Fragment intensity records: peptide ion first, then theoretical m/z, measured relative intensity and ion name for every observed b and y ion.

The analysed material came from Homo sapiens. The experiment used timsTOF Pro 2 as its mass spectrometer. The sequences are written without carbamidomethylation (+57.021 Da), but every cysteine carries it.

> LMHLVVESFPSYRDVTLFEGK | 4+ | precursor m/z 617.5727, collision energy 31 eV
382.191 = 31 b3+, 455.247 = 41 b8++, 495.275 = 25 b4+, 594.343 = 42 b5+, 657.838 = 38 y11++, 693.412 = 67 b6+, 694.377 = 27 y6+, 706.364 = 100 y12++, 779.899 = 42 y13++, 780.406 = 73 b13++
793.445 = 30 y7+, 822.454 = 21 b7+, 823.415 = 39 y14++, 887.453 = 52 b15++, 887.936 = 85 y15++, 909.486 = 13 b8+, 994.519 = 16 b17++, 1056.555 = 24 b9+, 1064.573 = 28 y9+, 1314.669 = 33 y11+
1411.722 = 53 y12+

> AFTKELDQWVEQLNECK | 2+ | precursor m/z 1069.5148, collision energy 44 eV
307.143 = 76 y2+, 436.186 = 65 y3+, 550.229 = 69 y4+, 577.298 = 100 b5+, 791.372 = 30 y6+, 805.409 = 65 b7+, 933.468 = 56 b8+, 1019.483 = 46 y8+

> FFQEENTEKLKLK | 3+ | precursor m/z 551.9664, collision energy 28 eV
260.197 = 38 y2+, 295.144 = 30 b2+, 388.292 = 38 y3+, 430.284 = 55 y7++, 487.306 = 47 y8++, 501.376 = 30 y4+, 551.827 = 54 y9++, 616.348 = 100 y10++, 629.471 = 29 y5+, 680.378 = 82 y11++
753.912 = 67 y12++, 754.393 = 73 b12++, 859.561 = 20 y7+, 896.378 = 29 b7+, 973.604 = 38 y8+, 1025.421 = 24 b8+, 1102.647 = 24 y9+, 1231.689 = 21 y10+

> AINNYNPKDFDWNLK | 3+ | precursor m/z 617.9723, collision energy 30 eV
260.197 = 46 y2+, 299.171 = 40 b3+, 374.240 = 59 y3+, 560.319 = 10 y4+, 581.798 = 32 y9++, 638.820 = 32 y10++, 690.321 = 6 b6+, 720.351 = 19 y11++, 777.373 = 39 y12++, 834.394 = 100 y13++
937.441 = 29 y7+, 1162.589 = 29 y9+, 1276.632 = 37 y10+

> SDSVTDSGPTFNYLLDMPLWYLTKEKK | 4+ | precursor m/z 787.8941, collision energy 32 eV
290.098 = 100 b3+, 389.167 = 59 b4+, 490.214 = 59 b5+, 532.345 = 51 y4+, 605.241 = 62 b6+, 653.382 = 76 y10++, 692.273 = 58 b7+, 718.902 = 44 y11++, 749.295 = 59 b8+, 776.416 = 93 y12++
832.958 = 89 y13++, 889.500 = 7 y14++, 909.540 = 59 y7+, 971.031 = 85 y15++, 1152.111 = 46 y18++, 1200.637 = 52 y19++, 1208.507 = 60 b12+, 1272.664 = 57 y21++, 1371.570 = 32 b13+

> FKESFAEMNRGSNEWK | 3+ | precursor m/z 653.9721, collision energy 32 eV
276.171 = 22 b2+, 405.213 = 42 b3+, 495.741 = 4 y8++, 576.278 = 25 y4+, 625.783 = 52 y10++, 639.314 = 64 b5+, 661.301 = 52 y11++, 663.310 = 65 y5+, 710.351 = 20 b6+, 720.331 = 45 y6+
734.836 = 39 y12++, 778.352 = 52 y13++, 814.362 = 17 b14++, 842.873 = 100 y14++, 906.920 = 55 y15++, 907.402 = 50 b15++, 990.475 = 24 y8+, 1321.595 = 22 y11+

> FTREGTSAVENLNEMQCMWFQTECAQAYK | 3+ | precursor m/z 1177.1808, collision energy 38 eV
381.213 = 55 y3+, 509.272 = 35 y4+, 580.309 = 55 y5+, 716.322 = 80 y11++, 740.340 = 27 y6+, 840.388 = 74 b15++, 861.857 = 73 y13++, 869.382 = 42 y7+, 949.474 = 41 b9+, 970.430 = 66 y8+
991.407 = 22 y15++, 1078.516 = 41 b10+, 1098.488 = 52 y9+, 1112.950 = 38 y17++, 1142.993 = 64 b19++, 1216.527 = 39 b20++, 1245.557 = 100 y10+, 1305.643 = 37 b12+, 1395.601 = 52 b23++, 1431.636 = 33 y11+
1562.677 = 49 y12+

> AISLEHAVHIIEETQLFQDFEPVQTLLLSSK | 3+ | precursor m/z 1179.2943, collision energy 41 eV
321.177 = 95 y3+, 434.261 = 35 y4+, 547.345 = 68 y5+, 660.429 = 86 y6+, 761.477 = 21 y7+, 772.409 = 98 b14++, 802.930 = 90 y14++, 876.464 = 69 y15++, 892.981 = 92 b16++, 933.006 = 55 y16++
966.515 = 100 b17++, 1030.544 = 89 b18++, 1085.656 = 47 y10+, 1088.058 = 76 b19++, 1161.592 = 53 b20++, 1184.679 = 71 b11+, 1214.699 = 60 y11+, 1226.113 = 69 b21++, 1233.144 = 43 y21++, 1324.174 = 38 b23++
1361.767 = 48 y12+, 1476.794 = 38 y13+, 1495.269 = 59 b26++, 1604.853 = 53 y14+

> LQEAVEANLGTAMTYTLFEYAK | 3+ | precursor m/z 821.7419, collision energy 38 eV
371.193 = 19 b3+, 381.213 = 81 y3+, 442.230 = 92 b4+, 510.256 = 75 y4+, 541.298 = 54 b5+, 719.850 = 100 y12++, 741.378 = 38 b7+, 770.408 = 62 y6+, 855.421 = 74 b8+, 871.456 = 87 y7+
1025.526 = 46 b10+, 1034.519 = 59 y8+, 1126.574 = 58 b11+, 1135.567 = 96 y9+, 1175.567 = 91 y21++, 1266.608 = 31 y10+, 1337.645 = 44 y11+, 1495.714 = 59 y13+

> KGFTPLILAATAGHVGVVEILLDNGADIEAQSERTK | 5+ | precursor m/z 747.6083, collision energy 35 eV
374.701 = 59 y6++, 410.220 = 100 y7++, 434.240 = 68 b4+, 435.776 = 74 b8++, 531.283 = 76 y9++, 620.336 = 93 y5+, 644.377 = 67 b6+, 748.395 = 45 y6+, 757.461 = 96 b7+, 767.361 = 48 y14++
819.432 = 63 y7+, 823.903 = 62 y15++, 867.009 = 75 b18++, 870.545 = 57 b8+, 880.445 = 55 y16++, 931.530 = 89 b19++, 941.582 = 55 b9+, 988.072 = 73 b20++, 1012.619 = 65 b10+, 1100.576 = 76 y20++
1113.667 = 72 b11+, 1158.670 = 63 b23++